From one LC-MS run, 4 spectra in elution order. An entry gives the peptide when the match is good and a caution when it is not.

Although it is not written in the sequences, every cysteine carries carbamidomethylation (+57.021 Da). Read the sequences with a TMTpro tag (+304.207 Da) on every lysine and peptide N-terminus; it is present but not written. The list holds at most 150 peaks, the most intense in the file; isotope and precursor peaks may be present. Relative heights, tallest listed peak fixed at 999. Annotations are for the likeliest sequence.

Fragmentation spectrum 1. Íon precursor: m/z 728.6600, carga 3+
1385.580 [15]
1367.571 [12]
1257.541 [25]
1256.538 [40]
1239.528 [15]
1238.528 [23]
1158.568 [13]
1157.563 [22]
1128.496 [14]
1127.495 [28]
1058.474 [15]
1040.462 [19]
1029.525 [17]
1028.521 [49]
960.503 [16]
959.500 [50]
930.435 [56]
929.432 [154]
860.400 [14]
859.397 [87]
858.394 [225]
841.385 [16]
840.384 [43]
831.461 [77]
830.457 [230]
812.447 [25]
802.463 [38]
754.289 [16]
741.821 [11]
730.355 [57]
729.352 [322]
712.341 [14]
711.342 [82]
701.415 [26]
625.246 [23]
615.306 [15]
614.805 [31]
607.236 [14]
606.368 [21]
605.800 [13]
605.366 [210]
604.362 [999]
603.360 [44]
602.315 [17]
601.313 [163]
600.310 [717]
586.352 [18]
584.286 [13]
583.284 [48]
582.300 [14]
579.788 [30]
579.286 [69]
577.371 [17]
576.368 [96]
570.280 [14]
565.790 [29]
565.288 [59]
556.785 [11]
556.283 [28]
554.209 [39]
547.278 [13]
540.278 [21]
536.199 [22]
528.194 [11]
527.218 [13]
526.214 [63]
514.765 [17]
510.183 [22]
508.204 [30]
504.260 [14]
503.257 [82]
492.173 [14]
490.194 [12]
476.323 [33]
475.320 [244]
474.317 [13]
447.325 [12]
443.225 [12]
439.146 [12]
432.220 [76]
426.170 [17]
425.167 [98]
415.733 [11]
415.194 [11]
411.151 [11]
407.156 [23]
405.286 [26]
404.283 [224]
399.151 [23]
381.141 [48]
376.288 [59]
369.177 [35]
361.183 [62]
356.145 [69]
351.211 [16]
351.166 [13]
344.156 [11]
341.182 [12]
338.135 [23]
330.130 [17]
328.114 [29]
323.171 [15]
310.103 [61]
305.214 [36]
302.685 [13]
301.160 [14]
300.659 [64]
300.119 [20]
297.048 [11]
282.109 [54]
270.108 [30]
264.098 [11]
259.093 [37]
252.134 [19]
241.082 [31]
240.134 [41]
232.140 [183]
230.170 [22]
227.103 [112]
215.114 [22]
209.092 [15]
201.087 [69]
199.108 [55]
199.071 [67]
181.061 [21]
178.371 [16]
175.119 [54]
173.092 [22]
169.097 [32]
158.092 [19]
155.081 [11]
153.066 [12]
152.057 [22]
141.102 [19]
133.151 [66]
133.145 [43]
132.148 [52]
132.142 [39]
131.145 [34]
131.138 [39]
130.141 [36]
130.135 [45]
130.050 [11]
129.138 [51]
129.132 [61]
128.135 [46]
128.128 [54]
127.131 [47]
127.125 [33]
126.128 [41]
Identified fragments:
604.362 b3
600.310 y6
475.320 b2
830.457 b5
858.394 y8
404.283 b1
605.366 b3 13C
232.140 y2
601.313 y6 13C
929.432 y9
227.103 internal EP
576.368 a3
859.397 y8 13C
503.257 y5
711.342 y7-H2O
831.461 b5 13C
432.220 y4
201.087 internal AE
356.145 internal EPE
133.151 tag reporter
300.659 y6++
361.183 y3
129.132 tag reporter
376.288 a1
930.435 y9 13C
199.108 internal EP-CO
175.119 y1
128.128 tag reporter
132.148 tag reporter
129.138 tag reporter
959.500 b6
1028.521 b7-H3PO4
583.284 y6-NH3
127.131 tag reporter
128.135 tag reporter
130.135 tag reporter
840.384 y8-H2O
133.145 tag reporter
240.134 internal PAA
126.128 tag reporter
1256.538 y12-H3PO4
131.138 tag reporter
132.142 tag reporter
802.463 a5
259.093 internal EE
305.214 whole tag
130.141 tag reporter
369.177 internal EPAA
131.145 tag reporter
476.323 b2 13C
127.125 tag reporter
169.097 internal PA
241.082 internal EE-H2O
1127.495 y11-H3PO4
405.286 b1 13C
701.415 b4
1257.541 y12-H3PO4 13C
812.447 b5-H2O
338.135 internal EPE-H2O
173.092 internal AE-CO
215.114 y2-NH3
1157.563 b8-H3PO4
606.368 b3 13C2
252.134 y5++
158.092 y1-NH3
1040.462 y10-H2O
141.102 internal PA-CO
586.352 b3-H2O
577.371 a3 13C
330.130 internal EAE
602.315 y6 13C2
1029.525 b7-H3PO4 13C
960.503 b6 13C
841.385 y8-H2O 13C
1058.474 y10
1385.580 y13-H3PO4
209.092 internal EP-H2O
582.300 y6-H2O
504.260 y5 13C
712.341 y7-H2O 13C
1128.496 y11-H3PO4 13C
860.400 y8 13C2
301.160 y6++ 13C
1158.568 b8-H3PO4 13C
584.286 y6-NH3 13C
447.325 a2
344.156 y3-NH3
415.194 y4-NH3
741.821 y14-H3PO4++
297.048 internal ES(ph)
Ranked matches:
#1 VAEPEES(ph)EAEEPAAEGR (prob. 99%)
Modified residues: phosphorylation on S7
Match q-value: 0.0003
From protein: Matrix-remodeling-associated protein 7 (Mxra7, Q9CZH7)
Neutral mass: 2182.958 Da

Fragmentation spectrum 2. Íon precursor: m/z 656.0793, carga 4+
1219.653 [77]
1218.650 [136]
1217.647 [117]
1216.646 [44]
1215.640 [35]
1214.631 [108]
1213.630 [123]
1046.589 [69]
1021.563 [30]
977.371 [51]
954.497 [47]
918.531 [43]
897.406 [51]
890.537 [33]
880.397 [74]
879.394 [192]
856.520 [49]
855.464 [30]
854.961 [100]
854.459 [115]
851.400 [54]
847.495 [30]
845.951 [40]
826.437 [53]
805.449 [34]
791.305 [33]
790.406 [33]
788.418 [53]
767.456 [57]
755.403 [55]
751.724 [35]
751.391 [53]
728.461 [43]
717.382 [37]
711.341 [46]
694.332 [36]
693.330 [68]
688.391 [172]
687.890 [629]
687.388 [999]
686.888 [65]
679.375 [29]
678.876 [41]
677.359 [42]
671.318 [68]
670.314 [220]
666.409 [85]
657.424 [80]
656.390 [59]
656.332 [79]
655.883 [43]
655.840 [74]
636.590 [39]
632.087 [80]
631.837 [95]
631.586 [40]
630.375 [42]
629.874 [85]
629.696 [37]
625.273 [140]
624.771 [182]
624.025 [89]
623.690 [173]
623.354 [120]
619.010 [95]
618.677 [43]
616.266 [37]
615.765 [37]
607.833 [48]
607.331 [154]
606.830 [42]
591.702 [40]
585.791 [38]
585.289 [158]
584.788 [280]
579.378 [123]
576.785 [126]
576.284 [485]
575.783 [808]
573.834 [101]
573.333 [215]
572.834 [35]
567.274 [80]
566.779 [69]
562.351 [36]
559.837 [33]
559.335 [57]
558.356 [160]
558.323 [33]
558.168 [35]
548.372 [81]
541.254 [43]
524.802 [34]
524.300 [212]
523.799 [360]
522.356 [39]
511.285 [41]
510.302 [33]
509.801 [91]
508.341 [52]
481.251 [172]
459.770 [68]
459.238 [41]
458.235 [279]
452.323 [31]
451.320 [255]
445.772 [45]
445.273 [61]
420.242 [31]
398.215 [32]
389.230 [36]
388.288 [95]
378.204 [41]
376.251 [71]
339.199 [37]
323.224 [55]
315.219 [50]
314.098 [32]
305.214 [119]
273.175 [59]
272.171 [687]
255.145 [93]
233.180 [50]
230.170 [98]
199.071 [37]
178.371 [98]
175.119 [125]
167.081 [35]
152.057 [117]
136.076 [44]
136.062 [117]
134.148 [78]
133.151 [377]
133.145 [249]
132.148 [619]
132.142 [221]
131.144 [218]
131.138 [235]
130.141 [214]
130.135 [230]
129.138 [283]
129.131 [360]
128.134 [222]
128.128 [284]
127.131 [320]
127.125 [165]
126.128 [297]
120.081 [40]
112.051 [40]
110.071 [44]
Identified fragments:
687.388 b10++
575.783 y11-H3PO4++
272.171 y2
687.890 b10++ 13C
132.148 tag reporter
576.284 y11-H3PO4++ 13C
133.151 tag reporter
129.131 tag reporter
523.799 b7++
127.131 tag reporter
126.128 tag reporter
128.128 tag reporter
129.138 tag reporter
458.235 y4
133.145 tag reporter
131.138 tag reporter
130.135 tag reporter
128.134 tag reporter
132.142 tag reporter
670.314 y6
131.144 tag reporter
573.333 b8++
130.141 tag reporter
524.300 b7++ 13C
624.771 y11++
688.391 b10++ 13C2
127.125 tag reporter
625.273 y11++ 13C
576.785 y11-H3PO4++ 13C2
175.119 y1
305.214 whole tag
573.834 b8++ 13C
631.837 parent-H3PO4++++ 13C
255.145 y2-NH3
629.874 b9++
632.087 parent-H3PO4++++ 13C2
134.148 tag reporter
1046.589 b7
459.770 b6++
671.318 y6 13C
273.175 y2 13C
788.418 b5-NH3
918.531 b6
630.375 b9++ 13C
459.238 y4 13C
678.876 b10-NH3++
631.586 parent-H3PO4++++
615.765 y11-H2O++
339.199 b3++
616.266 y11-H2O++ 13C
717.382 b4-NH3
524.802 b7++ 13C2
805.449 b5
890.537 a6
398.215 internal PGSR
679.375 b10-NH3++ 13C
Ranked matches:
#1 RSEGALQVLDPGSRT(ph)PDGEPR (prob. 70%)
#2 RSEGALQVLDPGS(ph)RTPDGEPR (prob. 30%)
Localization is not certain.
From protein: KN motif and ankyrin repeat domain-containing protein 3 (Kank3, Q9Z1P7)
Neutral mass: 2620.288 Da

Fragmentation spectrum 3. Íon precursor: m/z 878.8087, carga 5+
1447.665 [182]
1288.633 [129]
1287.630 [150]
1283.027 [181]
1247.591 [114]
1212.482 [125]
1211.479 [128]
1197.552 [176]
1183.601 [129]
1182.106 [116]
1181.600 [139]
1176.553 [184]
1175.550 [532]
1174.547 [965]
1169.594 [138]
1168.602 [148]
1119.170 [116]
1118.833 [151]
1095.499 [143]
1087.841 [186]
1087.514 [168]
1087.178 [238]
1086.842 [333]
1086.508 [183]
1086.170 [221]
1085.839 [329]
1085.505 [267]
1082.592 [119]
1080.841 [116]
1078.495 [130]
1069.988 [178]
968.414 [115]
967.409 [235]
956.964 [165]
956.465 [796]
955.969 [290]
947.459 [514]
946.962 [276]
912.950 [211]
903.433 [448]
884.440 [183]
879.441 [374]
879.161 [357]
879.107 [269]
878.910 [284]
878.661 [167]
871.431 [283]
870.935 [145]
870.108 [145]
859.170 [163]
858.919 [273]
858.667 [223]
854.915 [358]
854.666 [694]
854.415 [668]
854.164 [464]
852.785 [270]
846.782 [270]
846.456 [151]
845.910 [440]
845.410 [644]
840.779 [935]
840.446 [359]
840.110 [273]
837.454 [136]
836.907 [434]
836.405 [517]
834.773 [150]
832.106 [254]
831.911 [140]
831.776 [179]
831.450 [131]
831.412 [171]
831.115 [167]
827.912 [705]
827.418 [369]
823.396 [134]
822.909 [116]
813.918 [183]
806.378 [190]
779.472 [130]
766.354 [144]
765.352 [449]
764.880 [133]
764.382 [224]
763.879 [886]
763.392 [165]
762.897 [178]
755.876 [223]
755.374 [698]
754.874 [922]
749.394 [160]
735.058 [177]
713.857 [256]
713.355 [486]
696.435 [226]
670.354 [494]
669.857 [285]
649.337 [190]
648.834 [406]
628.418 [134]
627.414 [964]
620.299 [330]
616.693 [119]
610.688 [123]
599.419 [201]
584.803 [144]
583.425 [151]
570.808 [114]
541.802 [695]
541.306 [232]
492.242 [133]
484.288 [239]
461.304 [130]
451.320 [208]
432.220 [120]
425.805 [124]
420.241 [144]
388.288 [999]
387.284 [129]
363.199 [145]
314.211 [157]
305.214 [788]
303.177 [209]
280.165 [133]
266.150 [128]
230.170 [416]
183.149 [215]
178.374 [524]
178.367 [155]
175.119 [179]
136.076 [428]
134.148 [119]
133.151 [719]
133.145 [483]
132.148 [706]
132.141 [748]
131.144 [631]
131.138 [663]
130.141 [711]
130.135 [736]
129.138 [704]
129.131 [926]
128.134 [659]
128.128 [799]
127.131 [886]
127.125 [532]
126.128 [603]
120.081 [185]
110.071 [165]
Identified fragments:
1174.547 y10
129.131 tag reporter
754.874 b10-H2O++
127.131 tag reporter
763.879 b10++
128.128 tag reporter
305.214 whole tag
132.141 tag reporter
130.135 tag reporter
133.151 tag reporter
130.141 tag reporter
132.148 tag reporter
129.138 tag reporter
755.374 b10-H2O++ 13C
131.138 tag reporter
128.134 tag reporter
845.410 b11++
131.144 tag reporter
126.128 tag reporter
127.125 tag reporter
1175.550 y10 13C
836.405 b11-H2O++
713.355 b9++
133.145 tag reporter
903.433 y7
845.910 b11++ 13C
836.907 b11-H2O++ 13C
136.076 immonium Y
648.834 b8++
620.299 y5
713.857 b9++ 13C
764.382 b10++ 13C
755.876 b10-H2O++ 13C2
649.337 b8++ 13C
806.378 y6
1176.553 y10 13C2
1447.665 y12
175.119 y1
110.071 immonium H
1287.630 y11
1168.602 b7
363.199 y3
584.803 b7++
492.242 y4
764.880 b10++ 13C2
1288.633 y11 13C
134.148 tag reporter
Ranked matches:
#1 LQQENNHQETYPLSVS(ph)PVENNHCLPSSPWQESTR (prob. 80%)
#2 LQQENNHQETYPLS(ph)VSPVENNHCLPSSPWQESTR (prob. 5%)
#3 another sequence or form (prob. 15%)
Localization is not certain.
From protein: Transcription factor ETV6 (Etv6, P97360)
Neutral mass: 4389.007 Da

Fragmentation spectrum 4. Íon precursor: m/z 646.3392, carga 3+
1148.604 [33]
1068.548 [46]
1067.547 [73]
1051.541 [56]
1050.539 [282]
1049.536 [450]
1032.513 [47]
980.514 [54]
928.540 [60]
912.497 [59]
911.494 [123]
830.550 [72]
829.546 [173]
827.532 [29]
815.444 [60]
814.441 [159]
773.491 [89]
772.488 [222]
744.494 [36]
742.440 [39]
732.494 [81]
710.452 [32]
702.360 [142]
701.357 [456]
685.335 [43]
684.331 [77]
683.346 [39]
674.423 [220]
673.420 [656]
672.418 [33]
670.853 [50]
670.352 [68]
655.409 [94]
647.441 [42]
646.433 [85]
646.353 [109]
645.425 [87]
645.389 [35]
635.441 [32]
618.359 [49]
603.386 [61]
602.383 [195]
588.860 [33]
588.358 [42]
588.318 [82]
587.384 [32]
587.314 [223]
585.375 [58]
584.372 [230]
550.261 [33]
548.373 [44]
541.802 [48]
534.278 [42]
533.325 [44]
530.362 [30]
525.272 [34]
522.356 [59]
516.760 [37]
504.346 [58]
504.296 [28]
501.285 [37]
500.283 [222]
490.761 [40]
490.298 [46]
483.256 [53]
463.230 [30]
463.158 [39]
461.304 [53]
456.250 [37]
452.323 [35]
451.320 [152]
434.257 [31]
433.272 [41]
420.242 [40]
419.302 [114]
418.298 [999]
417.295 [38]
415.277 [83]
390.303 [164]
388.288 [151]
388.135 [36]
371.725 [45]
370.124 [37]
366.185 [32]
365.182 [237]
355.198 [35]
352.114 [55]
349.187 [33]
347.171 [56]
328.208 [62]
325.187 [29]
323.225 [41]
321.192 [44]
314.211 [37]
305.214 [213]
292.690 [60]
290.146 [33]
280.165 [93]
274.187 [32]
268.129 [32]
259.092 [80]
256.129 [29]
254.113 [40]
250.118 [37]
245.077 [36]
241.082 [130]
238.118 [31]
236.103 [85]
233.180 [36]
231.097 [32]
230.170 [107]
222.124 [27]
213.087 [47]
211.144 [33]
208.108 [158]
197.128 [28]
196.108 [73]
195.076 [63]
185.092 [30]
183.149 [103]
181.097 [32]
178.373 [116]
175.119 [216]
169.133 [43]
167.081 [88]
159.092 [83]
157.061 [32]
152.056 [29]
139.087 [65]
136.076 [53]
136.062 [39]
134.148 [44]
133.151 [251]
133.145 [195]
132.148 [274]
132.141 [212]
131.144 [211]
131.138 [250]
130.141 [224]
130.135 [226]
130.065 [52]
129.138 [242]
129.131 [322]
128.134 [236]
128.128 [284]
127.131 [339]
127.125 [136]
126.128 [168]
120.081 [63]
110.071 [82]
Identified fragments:
418.298 b1
673.420 b4
701.357 y6
127.131 tag reporter
129.131 tag reporter
128.128 tag reporter
132.148 tag reporter
133.151 tag reporter
131.138 tag reporter
129.138 tag reporter
128.134 tag reporter
584.372 b3-H2O
130.135 tag reporter
130.141 tag reporter
587.314 y5
500.283 y4
772.488 b5
674.423 b4 13C
175.119 y1
305.214 whole tag
132.141 tag reporter
131.144 tag reporter
602.383 b3
133.145 tag reporter
126.128 tag reporter
390.303 a1
814.441 y7
702.360 y6 13C
127.125 tag reporter
911.494 y8
419.302 b1 13C
183.149 internal PL-CO
655.409 b4-H2O
773.491 b5 13C
167.081 internal PS-H2O
645.425 a4
588.318 y5 13C
684.331 y6-NH3
1067.547 y10-H3PO4
603.386 b3 13C
815.444 y7 13C
928.540 b7-H3PO4
912.497 y8 13C
585.375 b3-H2O 13C
980.514 y9-H3PO4
483.256 y4-NH3
1068.548 y10-H3PO4 13C
134.148 tag reporter
685.335 y6-NH3 13C
534.278 y10-H3PO4++
490.761 y9-H3PO4++
683.346 y6-H2O
501.285 y4 13C
456.250 y8++
744.494 a5
355.198 internal PSAV
211.144 internal PL
290.146 y2
238.118 internal PSA-H2O
185.092 internal PS
256.129 internal PSA
325.187 internal PLN
Ranked matches:
#1 IPSAVSS(ph)PLNSPLDR (prob. 98%)
Modified residues: phosphorylation on S7
From protein: Nuclear pore complex protein Nup153 (Nup153, E9Q3G8)
Neutral mass: 1935.996 Da

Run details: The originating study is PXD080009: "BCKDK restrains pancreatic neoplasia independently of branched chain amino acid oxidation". This one is from Mus musculus. Pancreas ground under liquid nitrogen, lysed with SDC, S-trap tryptic digestion, TMTpro 16-plex labelling, Fe-NTA phosphopeptide enrichment, nanoLC Orbitrap Fusion Lumos with FAIMS, DDA hrMS2. Recorded for this sample: material: pancreas tissue; extract: phosphopeptide enrichment (Fe-NTA). Enzymatic digestion was performed using trypsin. Precursors were fragmented using HCD; instrument: Orbitrap Fusion Lumos.